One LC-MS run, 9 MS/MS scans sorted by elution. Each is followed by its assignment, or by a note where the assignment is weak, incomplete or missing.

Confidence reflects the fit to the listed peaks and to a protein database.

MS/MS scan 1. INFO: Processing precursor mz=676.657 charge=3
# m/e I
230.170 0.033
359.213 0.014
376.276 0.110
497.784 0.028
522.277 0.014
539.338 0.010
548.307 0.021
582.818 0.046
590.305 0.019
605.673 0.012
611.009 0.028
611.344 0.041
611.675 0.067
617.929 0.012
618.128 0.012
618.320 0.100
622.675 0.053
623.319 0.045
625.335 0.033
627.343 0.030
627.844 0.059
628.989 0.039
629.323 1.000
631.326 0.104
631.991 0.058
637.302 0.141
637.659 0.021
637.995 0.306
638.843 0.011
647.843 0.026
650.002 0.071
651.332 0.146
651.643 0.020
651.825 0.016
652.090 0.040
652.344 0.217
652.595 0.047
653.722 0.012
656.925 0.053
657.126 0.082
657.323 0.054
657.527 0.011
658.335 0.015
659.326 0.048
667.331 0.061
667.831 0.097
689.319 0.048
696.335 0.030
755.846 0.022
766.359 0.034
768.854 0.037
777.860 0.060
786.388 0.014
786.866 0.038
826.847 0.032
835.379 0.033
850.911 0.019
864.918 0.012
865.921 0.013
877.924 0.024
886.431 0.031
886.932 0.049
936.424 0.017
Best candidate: (+229.16)-EYDK(+229.16)TS(+79.97)DC(+57.02)DK(+229.16)
Posterior probability: 95%
Mods: a TMT 6/10/11-plex tag on the N-terminus, a TMT 6/10/11-plex tag on K4, phosphorylation on S6, carbamidomethylation on C8 and a TMT 6/10/11-plex tag on K10; Calculated mass: 2026.9527 Da; Intensity explained: 21%; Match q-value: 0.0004
Peaks accounted for: y1 376.276; y3 651.332; y4 766.359; y7^2+ 696.335; y9^2+ 835.379; b1 359.213; b2 522.277; b3 637.302; b4^2+ 497.784; b5^2+ 548.307; b7^2+ 689.319; b9^2+ 826.847; y6-H3PO4 936.424; y9-H3PO4^2+ 786.388; b6-H3PO4^2+ 582.818; b9-H3PO4^2+ 777.860; intact tag 230.170

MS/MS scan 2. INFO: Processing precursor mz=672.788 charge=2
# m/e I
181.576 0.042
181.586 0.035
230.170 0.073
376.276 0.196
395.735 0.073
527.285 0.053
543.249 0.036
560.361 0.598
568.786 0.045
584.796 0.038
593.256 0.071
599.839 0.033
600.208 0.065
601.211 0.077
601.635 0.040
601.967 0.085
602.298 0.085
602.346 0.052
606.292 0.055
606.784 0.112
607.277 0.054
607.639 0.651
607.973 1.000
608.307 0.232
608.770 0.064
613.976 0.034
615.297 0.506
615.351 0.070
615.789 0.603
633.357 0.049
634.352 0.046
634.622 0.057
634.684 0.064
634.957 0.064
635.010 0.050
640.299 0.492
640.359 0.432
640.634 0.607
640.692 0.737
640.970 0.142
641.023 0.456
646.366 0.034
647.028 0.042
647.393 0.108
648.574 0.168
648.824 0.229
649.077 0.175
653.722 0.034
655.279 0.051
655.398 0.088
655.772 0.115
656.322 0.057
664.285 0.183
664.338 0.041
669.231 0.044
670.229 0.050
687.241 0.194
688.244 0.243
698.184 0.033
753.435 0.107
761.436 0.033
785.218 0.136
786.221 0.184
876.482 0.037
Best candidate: (+42.01)-S(+79.97)MENNSPSK(+229.16)
Posterior probability: 90%
Mods: acetylation on the N-terminus, phosphorylation on S1 and a TMT 6/10/11-plex tag on K9; Calculated mass: 1343.5631 Da; Intensity explained: 13%; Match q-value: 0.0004
Peaks accounted for: y1 376.276; y3 560.361; y4 647.393; y5 761.436; b5 698.184; b6 785.218; b5-H3PO4 600.208; b6-H3PO4 687.241; intact tag 230.170

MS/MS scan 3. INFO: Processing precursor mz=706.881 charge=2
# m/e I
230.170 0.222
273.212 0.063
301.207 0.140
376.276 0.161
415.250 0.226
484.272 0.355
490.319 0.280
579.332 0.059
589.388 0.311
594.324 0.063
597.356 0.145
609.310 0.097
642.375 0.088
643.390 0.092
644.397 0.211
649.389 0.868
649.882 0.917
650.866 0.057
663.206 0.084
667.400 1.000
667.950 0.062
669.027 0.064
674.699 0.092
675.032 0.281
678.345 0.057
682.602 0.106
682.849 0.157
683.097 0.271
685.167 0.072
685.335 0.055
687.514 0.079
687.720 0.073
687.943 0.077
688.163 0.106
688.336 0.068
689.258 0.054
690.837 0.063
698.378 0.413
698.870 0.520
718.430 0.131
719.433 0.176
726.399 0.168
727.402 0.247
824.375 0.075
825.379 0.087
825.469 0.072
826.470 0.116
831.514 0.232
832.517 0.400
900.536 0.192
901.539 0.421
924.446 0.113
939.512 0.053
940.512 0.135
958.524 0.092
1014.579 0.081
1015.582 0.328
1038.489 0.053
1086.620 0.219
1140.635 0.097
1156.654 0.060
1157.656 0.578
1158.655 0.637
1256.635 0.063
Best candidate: (+229.16)-ANS(+79.97)LEVNK(+229.16)
Posterior probability: 99%
Mods: a TMT 6/10/11-plex tag on the N-terminus, phosphorylation on S3 and a TMT 6/10/11-plex tag on K8; Calculated mass: 1411.7478 Da; Intensity explained: 22%; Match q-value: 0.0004
Peaks accounted for: y1 376.276; y2 490.319; y3 589.388; y4 718.430; y5 831.514; b1 301.207; b2 415.250; b5 824.375; y6-H3PO4 900.536; y7-H3PO4 1014.579; b3-H3PO4 484.272; b4-H3PO4 597.356; b5-H3PO4 726.399; b6-H3PO4 825.469; b7-H3PO4 939.512; a1 273.212; intact tag 230.170

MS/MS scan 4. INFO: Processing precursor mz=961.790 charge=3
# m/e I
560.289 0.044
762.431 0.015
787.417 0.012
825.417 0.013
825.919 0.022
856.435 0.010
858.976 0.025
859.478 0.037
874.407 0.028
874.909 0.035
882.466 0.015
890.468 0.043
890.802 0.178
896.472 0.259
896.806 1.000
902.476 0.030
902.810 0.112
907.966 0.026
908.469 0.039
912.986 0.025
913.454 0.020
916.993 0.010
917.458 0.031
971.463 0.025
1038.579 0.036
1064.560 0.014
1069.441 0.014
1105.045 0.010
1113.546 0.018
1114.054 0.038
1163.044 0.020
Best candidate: (+229.16)-TNDNLS(+79.97)DK(+229.16)S(+79.97)HDIYSNGQK(+229.16)
Posterior probability: 90%
Mods: a TMT 6/10/11-plex tag on the N-terminus, phosphorylation on S6, a TMT 6/10/11-plex tag on K8, phosphorylation on S9 and a TMT 6/10/11-plex tag on K18; Calculated mass: 2882.3457 Da; Intensity explained: 18%; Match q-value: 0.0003
Peaks accounted for: y5 762.431; y7 1038.579; y11^2+ 907.966; b3 560.289; b5 787.417; b7 1069.441; y6-NH3 908.469; y11-H3PO4^2+ 858.976; y15-H3PO4^2+ 1113.546; b6-H3PO4 856.435; b7-H3PO4 971.463; b11-H3PO4^2+ 874.407; y11-H3PO4^2+ isotope 859.478; b11-H3PO4^2+ isotope 874.909; y15-H3PO4^2+ isotope 1114.054

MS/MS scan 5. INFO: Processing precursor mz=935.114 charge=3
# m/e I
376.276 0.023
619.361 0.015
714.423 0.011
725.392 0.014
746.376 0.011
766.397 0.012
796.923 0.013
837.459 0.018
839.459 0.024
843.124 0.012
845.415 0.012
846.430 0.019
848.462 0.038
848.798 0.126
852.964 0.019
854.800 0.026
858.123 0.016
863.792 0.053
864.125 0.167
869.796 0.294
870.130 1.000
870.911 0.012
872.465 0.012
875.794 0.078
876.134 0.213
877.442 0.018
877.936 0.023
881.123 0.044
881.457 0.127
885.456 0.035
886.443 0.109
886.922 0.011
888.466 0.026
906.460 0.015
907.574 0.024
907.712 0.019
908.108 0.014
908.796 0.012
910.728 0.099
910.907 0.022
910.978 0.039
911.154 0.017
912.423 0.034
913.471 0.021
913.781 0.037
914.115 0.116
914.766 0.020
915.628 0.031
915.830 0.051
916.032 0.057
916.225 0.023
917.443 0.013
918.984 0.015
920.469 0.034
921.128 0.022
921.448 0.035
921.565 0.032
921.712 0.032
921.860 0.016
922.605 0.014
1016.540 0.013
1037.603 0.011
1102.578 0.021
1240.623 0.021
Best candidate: (+229.16)-NRNLQLS(+79.97)S(+79.97)EENIIHM(+15.99)NEK(+229.16)
Posterior probability: 90%
Mods: a TMT 6/10/11-plex tag on the N-terminus, phosphorylation on S7, phosphorylation on S8, oxidation on M15 and a TMT 6/10/11-plex tag on K18; Calculated mass: 2802.3179 Da; Intensity explained: 11%; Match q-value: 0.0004
Peaks accounted for: y1 376.276; y3 619.361; y4 766.397; y6 1016.540; y5-CH4SO 839.459; y5-H2O 885.456; y5-NH3 886.443; b7-H3PO4 1037.603; b12-H3PO4^2+ 845.415; parent-CH4SO^3+ 913.781; parent-CH4SO^3+ isotope 914.115

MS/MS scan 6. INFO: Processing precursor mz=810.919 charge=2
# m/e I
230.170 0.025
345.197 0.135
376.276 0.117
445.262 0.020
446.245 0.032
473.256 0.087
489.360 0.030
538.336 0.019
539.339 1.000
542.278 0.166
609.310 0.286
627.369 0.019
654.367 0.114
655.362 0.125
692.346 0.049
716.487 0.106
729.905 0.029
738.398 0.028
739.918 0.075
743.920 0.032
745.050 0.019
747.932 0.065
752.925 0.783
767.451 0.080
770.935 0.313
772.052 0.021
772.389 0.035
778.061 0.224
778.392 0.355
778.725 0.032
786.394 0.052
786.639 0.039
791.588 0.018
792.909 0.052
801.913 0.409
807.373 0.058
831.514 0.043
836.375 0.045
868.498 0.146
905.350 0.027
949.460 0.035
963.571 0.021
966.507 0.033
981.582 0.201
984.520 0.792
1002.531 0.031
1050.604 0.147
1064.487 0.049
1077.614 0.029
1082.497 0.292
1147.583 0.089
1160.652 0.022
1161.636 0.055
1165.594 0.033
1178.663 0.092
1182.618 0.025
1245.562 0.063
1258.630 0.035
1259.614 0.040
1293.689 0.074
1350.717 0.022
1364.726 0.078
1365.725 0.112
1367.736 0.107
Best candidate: (+229.16)-DQS(+79.97)LTLDYK(+229.16)
Posterior probability: 99%
Mods: a TMT 6/10/11-plex tag on the N-terminus, phosphorylation on S3 and a TMT 6/10/11-plex tag on K9; Calculated mass: 1619.8213 Da; Intensity explained: 56%; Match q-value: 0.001
Peaks accounted for: y1 376.276; y2 539.339; y3 654.367; y4 767.451; y5 868.498; y6 981.582; b1 345.197; b2 473.256; b7 1082.497; b8 1245.562; y6-H2O 963.571; y7-H3PO4 1050.604; y8-H3PO4 1178.663; y8-H2O 1258.630; y8-NH3 1259.614; b3-H3PO4 542.278; b4-H3PO4 655.362; b5-H2O 836.375; b6-H2O 949.460; b7-H3PO4 984.520; b7-H2O 1064.487; b8-H3PO4 1147.583; a2 445.262; parent-H2O^2+ 801.913; intact tag 230.170

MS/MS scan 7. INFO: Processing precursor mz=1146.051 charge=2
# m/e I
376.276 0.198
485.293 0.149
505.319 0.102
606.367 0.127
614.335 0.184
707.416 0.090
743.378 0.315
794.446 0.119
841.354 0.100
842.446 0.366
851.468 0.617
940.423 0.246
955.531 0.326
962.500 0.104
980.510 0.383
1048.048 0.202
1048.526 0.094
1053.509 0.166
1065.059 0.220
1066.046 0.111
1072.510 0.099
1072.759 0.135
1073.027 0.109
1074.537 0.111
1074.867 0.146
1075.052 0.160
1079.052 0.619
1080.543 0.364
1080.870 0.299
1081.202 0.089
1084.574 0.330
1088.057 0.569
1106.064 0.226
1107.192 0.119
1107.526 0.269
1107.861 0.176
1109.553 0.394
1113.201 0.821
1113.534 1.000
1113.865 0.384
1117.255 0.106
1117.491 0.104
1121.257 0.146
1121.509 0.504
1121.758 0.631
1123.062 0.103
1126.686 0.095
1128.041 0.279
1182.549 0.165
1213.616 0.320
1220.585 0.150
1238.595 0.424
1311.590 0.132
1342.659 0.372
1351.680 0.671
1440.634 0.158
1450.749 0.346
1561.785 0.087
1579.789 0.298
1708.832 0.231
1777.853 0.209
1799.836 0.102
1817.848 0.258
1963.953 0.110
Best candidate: (+229.16)-SVS(+79.97)EEVLEEEGSTTEK(+229.16)
Posterior probability: 80%
Could also be: (+229.16)-S(+79.97)VSEEVLEEEGSTTEK(+229.16), 20%
The peaks do not settle the modification site.
Peaks accounted for for the first candidate: y1 376.276; y2 505.319; y3 606.367; y4 707.416; y5 794.446; y6 851.468; y7 980.510; y8 1109.553; y9 1238.595; y10 1351.680; y11 1450.749; y12 1579.789; y13 1708.832; b5 841.354; b6 940.423; b7 1053.509; b8 1182.549; b9 1311.590; b10 1440.634; y7-H2O 962.500; y9-H2O 1220.585; y12-H2O 1561.785; y14-H3PO4 1777.853; b3-H3PO4 485.293; b4-H3PO4 614.335; b5-H3PO4 743.378; b6-H3PO4 842.446; b7-H3PO4 955.531; b8-H3PO4 1084.574; b9-H3PO4 1213.616; b10-H3PO4 1342.659; b15-H3PO4 1817.848

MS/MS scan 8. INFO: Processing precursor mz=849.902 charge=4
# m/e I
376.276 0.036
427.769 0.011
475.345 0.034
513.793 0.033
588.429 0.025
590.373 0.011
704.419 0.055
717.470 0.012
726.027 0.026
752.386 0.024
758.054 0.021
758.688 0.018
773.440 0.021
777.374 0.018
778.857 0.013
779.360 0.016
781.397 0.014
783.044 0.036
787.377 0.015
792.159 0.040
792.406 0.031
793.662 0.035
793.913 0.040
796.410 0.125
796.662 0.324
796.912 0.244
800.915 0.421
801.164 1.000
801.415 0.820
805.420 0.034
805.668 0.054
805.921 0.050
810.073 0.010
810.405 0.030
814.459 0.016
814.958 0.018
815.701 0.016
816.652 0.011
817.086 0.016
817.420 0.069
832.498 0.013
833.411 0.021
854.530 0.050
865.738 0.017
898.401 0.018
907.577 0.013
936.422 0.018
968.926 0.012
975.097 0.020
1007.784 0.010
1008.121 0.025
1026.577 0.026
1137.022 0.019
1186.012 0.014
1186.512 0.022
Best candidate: (+229.16)-VLFDS(+79.97)S(+79.97)SEREDDEK(+229.16)DGDHEIVK(+229.16)
Posterior probability: 35%
Could also be: (+229.16)-VLFDS(+79.97)SS(+79.97)EREDDEK(+229.16)DGDHEIVK(+229.16), 35%; (+229.16)-VLFDSS(+79.97)S(+79.97)EREDDEK(+229.16)DGDHEIVK(+229.16), 20%
The peaks do not settle the modification site.
Peaks accounted for for the first candidate: y1 376.276; y2 475.345; y3 588.429; y4 717.470; y5 854.530; y5^2+ 427.769; y7 1026.577; y7^2+ 513.793; y10^2+ 814.459; y15^3+ 758.054; y18^3+ 898.401; b4 704.419; b15^2+ 1186.012; b21^3+ 1007.784; b5-H3PO4 773.440; b15-H3PO4^2+ 1137.022; y10^2+ isotope 814.958; b21^3+ isotope 1008.121; b15^2+ isotope 1186.512

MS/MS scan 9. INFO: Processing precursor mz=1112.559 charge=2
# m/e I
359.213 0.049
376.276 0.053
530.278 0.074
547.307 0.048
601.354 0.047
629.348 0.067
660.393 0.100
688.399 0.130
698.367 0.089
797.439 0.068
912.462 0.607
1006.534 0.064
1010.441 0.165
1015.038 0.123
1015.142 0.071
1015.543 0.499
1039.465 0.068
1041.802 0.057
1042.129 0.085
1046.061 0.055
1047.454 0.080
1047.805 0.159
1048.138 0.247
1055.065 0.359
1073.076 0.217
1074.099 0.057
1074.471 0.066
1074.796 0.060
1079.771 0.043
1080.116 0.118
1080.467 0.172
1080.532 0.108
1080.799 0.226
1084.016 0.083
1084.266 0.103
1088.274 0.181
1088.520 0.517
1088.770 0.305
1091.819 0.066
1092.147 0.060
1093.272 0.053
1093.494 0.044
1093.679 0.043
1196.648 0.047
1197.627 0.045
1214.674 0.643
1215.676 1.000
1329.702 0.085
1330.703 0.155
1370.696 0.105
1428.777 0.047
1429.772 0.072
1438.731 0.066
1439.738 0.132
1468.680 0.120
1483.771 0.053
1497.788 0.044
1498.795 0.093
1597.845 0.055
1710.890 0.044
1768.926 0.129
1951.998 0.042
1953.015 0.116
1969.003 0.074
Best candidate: (+229.16)-EGGGVS(+79.97)VDGGGLLESALIER
Posterior probability: 90%
Mods: a TMT 6/10/11-plex tag on the N-terminus and phosphorylation on S6; Calculated mass: 2223.0987 Da; Intensity explained: 25%; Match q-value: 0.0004
Peaks accounted for: y6 688.399; y12 1214.674; y13 1329.702; y14 1428.777; b1 359.213; b4 530.278; b5 629.348; b8 1010.441; y15-H3PO4 1497.788; y18-H3PO4 1710.890; b6-H3PO4 698.367; b7-H3PO4 797.439; b8-H3PO4 912.462; b14-H3PO4 1438.731; a5 601.354; y14 isotope 1429.772

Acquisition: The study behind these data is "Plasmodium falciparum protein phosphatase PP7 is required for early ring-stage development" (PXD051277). Species of origin: Plasmodium falciparum 3D7. Digestion of the proteins employed trypsin. Precursors were fragmented using CID; instrument: Orbitrap Eclipse.